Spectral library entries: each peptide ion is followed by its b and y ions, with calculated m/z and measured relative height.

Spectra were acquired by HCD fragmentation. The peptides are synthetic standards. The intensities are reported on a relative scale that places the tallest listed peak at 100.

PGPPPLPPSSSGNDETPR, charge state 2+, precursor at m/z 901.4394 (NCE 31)
1550.745 = 27 = y15
1453.692 = 31 = y14
1356.639 = 3 = y13
1243.555 = 87 = y12
1146.502 = 21 = y11
1049.449 = 3 = y10
852.913 = 5 = y17++
824.402 = 98 = y16++
788.353 = 14 = y7
775.876 = 100 = y15++
727.350 = 4 = y14++
622.281 = 52 = y12++
559.324 = 54 = b6
502.262 = 14 = y4
446.240 = 11 = b5
373.219 = 27 = y3
349.187 = 36 = b4
272.172 = 5 = y2
252.134 = 41 = b3
175.119 = 70 = y1
155.081 = 61 = b2

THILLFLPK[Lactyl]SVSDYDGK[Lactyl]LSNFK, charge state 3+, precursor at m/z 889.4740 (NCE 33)
1828.896 = 2 = y15
1731.844 = 2 = y14
1531.728 = 26 = y13
1444.695 = 12 = y12
1345.627 = 54 = y11
1258.595 = 27 = y10
1222.719 = 3 = b10
1143.568 = 28 = y9
1135.687 = 6 = b9
980.505 = 30 = y8
971.494 = 1 = y16++
935.571 = 3 = b8
914.952 = 16 = y15++
865.478 = 44 = y7
838.519 = 89 = b7
808.456 = 7 = y6
725.434 = 100 = b6
608.340 = 34 = y5
578.366 = 38 = b5
495.256 = 54 = y4
465.282 = 34 = b4
408.224 = 20 = y3
352.198 = 41 = b3
294.181 = 15 = y2
239.114 = 29 = b2
147.113 = 9 = y1

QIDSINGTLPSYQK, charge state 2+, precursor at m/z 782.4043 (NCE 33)
1435.743 = 2 = y13
1322.659 = 18 = y12
1289.637 = 2 = b12
1207.632 = 10 = y11
1120.600 = 6 = y10
1007.516 = 35 = y9
893.473 = 19 = y8
836.451 = 4 = y7
735.404 = 16 = y6
622.320 = 100 = y5
557.293 = 1 = b5
525.267 = 8 = y4
444.209 = 6 = b4
438.235 = 11 = y3
357.177 = 5 = b3
275.171 = 8 = y2
242.150 = 9 = b2
147.113 = 13 = y1

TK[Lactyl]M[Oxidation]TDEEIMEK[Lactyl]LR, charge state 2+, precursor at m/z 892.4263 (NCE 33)
1482.682 = 29 = y11
1335.646 = 48 = y10
1234.598 = 34 = y9
1119.571 = 24 = y8
990.529 = 17 = y7
861.486 = 17 = y6
748.402 = 20 = y5
665.281 = 10 = b5
617.362 = 22 = y4
488.319 = 11 = y3
449.206 = 13 = b3
431.247 = 10 = y6++
302.171 = 60 = b2
175.119 = 100 = y1